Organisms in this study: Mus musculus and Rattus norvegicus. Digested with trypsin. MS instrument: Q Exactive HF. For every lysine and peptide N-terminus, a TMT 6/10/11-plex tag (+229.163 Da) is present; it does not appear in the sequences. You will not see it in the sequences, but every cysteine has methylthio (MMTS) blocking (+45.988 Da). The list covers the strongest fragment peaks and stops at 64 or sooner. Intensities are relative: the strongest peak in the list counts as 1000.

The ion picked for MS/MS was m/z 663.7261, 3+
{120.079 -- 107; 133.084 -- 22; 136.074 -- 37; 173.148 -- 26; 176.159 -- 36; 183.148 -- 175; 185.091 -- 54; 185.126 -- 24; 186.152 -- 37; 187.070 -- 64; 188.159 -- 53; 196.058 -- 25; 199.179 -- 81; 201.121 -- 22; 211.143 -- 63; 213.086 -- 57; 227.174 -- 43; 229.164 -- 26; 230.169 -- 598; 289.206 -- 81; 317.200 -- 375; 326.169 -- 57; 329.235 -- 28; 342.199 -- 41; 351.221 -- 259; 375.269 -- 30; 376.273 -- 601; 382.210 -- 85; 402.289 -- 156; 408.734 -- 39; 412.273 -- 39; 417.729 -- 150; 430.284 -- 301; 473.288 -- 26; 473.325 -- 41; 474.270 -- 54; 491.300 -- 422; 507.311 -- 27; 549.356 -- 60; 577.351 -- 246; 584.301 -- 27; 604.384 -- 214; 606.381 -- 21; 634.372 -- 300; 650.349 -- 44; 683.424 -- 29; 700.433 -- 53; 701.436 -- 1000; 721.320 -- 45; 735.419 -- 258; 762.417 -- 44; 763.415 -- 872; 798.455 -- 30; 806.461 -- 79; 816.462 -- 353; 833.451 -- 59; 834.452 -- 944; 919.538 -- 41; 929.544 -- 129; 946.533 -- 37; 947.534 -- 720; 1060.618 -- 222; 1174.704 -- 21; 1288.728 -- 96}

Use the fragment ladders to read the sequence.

Precursor record: m/z 663.7261 | charge 3+ | neutral mass 1988.156 Da.

y series (read from the C-terminus; start 19.018, water plus a proton):
y1 376.273: +357.255 = K(+229.16)
y2 491.300: +115.027 = D
y3 604.384: +113.084 = L/I
y4 701.436: +97.052 = P
y5 816.462: +115.026 = D
y6 929.544: +113.082 = L/I
Remainder from the last y ion to MH+: 1059.62 = an open gap

b-ion ladder, read starting at the N-terminus, from a single proton (1.007):
b1 317.200: +316.193 = S with the terminal +229.16
b2 430.284: +113.084 = L/I
b3 577.351: +147.067 = F
b4 634.372: +57.021 = G
b5 763.415: +129.043 = E
b6 834.452: +71.037 = A
b7 947.534: +113.082 = L/I
b8 1060.618: +113.084 = L/I
b10 1288.728: +228.110 = perhaps D + L/I, or E + V, or M + P (order unknown)

Assigned peptide SIFGEALLIDPLDK, theoretical mass 1988.160 Da. Caveat: nothing in these steps tells L from I.

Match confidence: near certain
Labelled peaks:
* 376.273 = y1
* 491.300 = y2
* 604.384 = y3
* 701.436 = y4
* 351.221 = y4^2+
* 816.462 = y5
* 408.734 = y5^2+
* 929.544 = y6
* 317.200 = b1
* 430.284 = b2
* 577.351 = b3
* 634.372 = b4
* 763.415 = b5
* 834.452 = b6
* 947.534 = b7
* 1060.618 = b8
* 1288.728 = b10
* 473.288 = y2-H2O
* 474.270 = y2-NH3
* 683.424 = y4-H2O
* 798.455 = y5-H2O
* 412.273 = b2-H2O
* 289.206 = a1
* 402.289 = a2
* 549.356 = a3
* 606.381 = a4
* 735.419 = a5
* 806.461 = a6
* 919.538 = a7
* 183.148 = internal PL-CO
* 185.091 = internal DP-CO
* 185.126 = internal AL
* 187.070 = internal GE
* 199.179 = internal LL-CO
* 211.143 = internal PL
* 213.086 = internal DP
* 227.174 = internal LL
* 326.169 = internal IDP
* 342.199 = internal LID
* 120.079 = F immonium
* 230.169 = cleaved tag